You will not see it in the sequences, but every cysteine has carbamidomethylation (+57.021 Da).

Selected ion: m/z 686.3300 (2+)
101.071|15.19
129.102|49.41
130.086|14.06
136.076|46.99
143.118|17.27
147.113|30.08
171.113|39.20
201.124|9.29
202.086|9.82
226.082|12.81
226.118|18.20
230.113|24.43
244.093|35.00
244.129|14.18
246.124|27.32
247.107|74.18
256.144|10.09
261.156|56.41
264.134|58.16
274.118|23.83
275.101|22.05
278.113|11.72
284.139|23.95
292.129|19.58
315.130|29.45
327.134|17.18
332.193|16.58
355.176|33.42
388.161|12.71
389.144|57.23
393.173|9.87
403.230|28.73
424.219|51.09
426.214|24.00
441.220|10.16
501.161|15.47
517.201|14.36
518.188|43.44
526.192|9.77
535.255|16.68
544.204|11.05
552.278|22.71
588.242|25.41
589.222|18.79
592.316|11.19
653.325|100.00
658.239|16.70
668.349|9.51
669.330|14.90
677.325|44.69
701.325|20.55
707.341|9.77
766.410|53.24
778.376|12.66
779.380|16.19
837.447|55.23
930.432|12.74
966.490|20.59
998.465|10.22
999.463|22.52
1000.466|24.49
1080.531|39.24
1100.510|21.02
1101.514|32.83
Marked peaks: y1 = 147.113 | y2 = 261.156 | y3 = 424.219 | y4 = 552.278 | y5 = 653.325 | y6 = 766.410 | y7 = 837.447 | y8 = 966.490 | y9 = 1080.531 | b2 = 292.129 | y1-H2O = 129.102 | y1-NH3 = 130.086 | y2-NH3 = 244.129 | y4-NH3 = 535.255 | b2-H2O = 274.118 | b2-NH3 = 275.101 | b3-H2O = 388.161 | b3-NH3 = 389.144 | b4-H2O = 517.201 | b4-NH3 = 518.188 | b5-H2O = 588.242 | b5-NH3 = 589.222 | b6-H2O = 701.325 | b8-H2O = 930.432 | a1 = 101.071 | a2 = 264.134 | p-H2O²⁺ = 677.325 | internal-NE-H2O = 226.082 | internal-TQ = 230.113 | internal-NE = 244.093 | internal-YN = 278.113 | internal-NEA = 315.130 | immonium Y = 136.076
Proposed peptide: QYNEAITQYNK
Reliability: high, 99%
Mods: none | Molecular formula: C60H90N16O21 | Precursor mass error: -0.9 ppm | Matched intensity: 64% | Backbone bonds with an ion: 9 of 10 | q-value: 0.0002 | Protein's organism: Segatella baroniae | Observed mass: 1370.645 Da | Residues whose order the peaks leave open: Q1-Y2

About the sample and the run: Source organism: Segatella baroniae B14. The sample: strain: B14; material: cells; medium: M2-B. The digest was prepared with trypsin. Spectra were recorded on Q Exactive HF using HCD fragmentation.